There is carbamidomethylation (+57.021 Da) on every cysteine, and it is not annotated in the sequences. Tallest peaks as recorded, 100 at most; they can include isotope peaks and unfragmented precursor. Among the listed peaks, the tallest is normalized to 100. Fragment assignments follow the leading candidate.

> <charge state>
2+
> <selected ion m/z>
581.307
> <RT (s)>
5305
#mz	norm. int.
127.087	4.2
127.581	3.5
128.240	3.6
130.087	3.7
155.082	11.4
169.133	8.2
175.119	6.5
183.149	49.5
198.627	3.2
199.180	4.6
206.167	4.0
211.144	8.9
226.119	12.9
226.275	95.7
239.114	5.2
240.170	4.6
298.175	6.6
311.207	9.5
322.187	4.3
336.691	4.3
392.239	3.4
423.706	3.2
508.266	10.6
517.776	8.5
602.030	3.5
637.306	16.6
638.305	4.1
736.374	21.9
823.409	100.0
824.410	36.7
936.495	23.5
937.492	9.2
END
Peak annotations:
175.119  y1+ +R
322.187  y2+ +F
508.266  y3+ +W
637.306  y4+ +E
736.374  y5+ +V
823.409  y6+ +S
936.495  y7+ +I
226.119  b3+ +AGP
127.087  internal GP-CO
155.082  internal GP
183.149  internal PI-CO
211.144  internal PI
298.175  internal PIS
638.305  y4+ isotope
824.410  y6+ isotope
937.492  y7+ isotope
Match: AGPISVEWFR
Certainty: high, 99%
Modified residues: none
Theoretical neutral mass: 1160.5978 Da
Intensity explained: 66%
Bond coverage: 7 of 9
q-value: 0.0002
Taxon: Chlamydomonas reinhardtii
Observed mass: 1160.599 Da

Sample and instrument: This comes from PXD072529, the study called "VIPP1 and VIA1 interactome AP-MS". The study covers Synechocystis sp. PCC 6803 and Chlamydomonas reinhardtii. Recorded for this sample: extract: co-immunoprecipitation eluate, in-gel trypsin digest. The peptides result from digestion with trypsin. Fragmentation | HCD.